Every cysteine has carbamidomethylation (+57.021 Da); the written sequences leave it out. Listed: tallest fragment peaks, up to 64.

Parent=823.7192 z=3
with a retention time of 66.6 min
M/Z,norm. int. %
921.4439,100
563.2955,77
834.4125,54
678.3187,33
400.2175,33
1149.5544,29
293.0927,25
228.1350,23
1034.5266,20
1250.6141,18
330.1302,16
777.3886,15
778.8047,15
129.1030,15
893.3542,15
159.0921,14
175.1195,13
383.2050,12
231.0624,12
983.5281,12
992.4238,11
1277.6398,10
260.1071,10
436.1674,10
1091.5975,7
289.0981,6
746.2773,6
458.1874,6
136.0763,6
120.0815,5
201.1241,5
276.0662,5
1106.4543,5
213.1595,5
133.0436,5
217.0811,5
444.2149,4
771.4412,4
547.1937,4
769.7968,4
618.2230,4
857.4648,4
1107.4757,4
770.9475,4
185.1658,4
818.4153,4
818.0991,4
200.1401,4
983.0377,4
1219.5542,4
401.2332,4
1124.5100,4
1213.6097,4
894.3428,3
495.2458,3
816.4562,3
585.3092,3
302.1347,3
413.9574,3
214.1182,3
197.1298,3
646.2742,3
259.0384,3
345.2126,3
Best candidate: DDVQCQFVNLTDISGVDYPQR
Estimated probability: 0.99
Modifications: only the fixed ones | Molecular formula: C105H161N29O38S | Theoretical neutral mass: 2468.1278 Da | Intensity explained: 69% | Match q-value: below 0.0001 | Organism: Brucella abortus | Precursor neutral mass: 2468.136 Da | Order not shown by the fragments: Y18-Q20
Ions assigned: imm(F) at 120.08, imm(C(cam)) at 133.04, imm(Y) at 136.08, y1 at 175.12, internal VQ-CO at 200.14, internal IS at 201.12, internal VN at 214.12, internal TD at 217.08, internal VQ at 228.14, b2 at 231.06, internal QC at 289.10, a3 at 302.13, b3 at 330.13, y3-NH3 at 383.21, internal CQF at 436.17, b4 at 458.19, y4 at 563.30, b5 at 618.22, y5 at 678.32, b6 at 746.28, y6 at 777.39, y7 at 834.41, b7 at 893.35, y8 at 921.44, b8 at 992.42, y9 at 1034.53, b9 at 1106.45, y10 at 1149.55, b10 at 1219.55, y11 at 1250.61

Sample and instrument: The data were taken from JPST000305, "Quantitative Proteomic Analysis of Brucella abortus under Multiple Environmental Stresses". Sample source (organism): Brucella abortus. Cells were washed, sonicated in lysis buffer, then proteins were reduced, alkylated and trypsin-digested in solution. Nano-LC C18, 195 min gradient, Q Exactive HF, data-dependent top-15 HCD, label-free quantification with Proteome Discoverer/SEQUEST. Cleaved with trypsin.